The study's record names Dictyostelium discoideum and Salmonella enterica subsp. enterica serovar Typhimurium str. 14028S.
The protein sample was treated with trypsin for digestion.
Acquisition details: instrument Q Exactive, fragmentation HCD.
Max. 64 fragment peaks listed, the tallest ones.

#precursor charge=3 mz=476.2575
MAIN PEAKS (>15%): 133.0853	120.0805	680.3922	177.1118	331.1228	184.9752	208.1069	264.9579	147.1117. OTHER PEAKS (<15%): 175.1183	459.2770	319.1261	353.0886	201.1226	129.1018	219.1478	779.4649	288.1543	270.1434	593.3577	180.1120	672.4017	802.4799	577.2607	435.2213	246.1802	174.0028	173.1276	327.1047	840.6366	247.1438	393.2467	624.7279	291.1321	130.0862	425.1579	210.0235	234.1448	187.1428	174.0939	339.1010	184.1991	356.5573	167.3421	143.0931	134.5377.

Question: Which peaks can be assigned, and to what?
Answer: y1 147.11, y2 246.18, y3 393.25, y5 593.36, y6 680.39, y7 779.46, b2 247.14, b5 577.26, y1-18 129.10, y1-17 130.09, a2 219.15, internal-SSL-18 270.14, internal-SSL 288.15, internal-TND 331.12, internal-SSLF 435.22, immonium F 120.08

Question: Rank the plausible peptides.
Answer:
1. FVTNDAVSSLFVK [99%]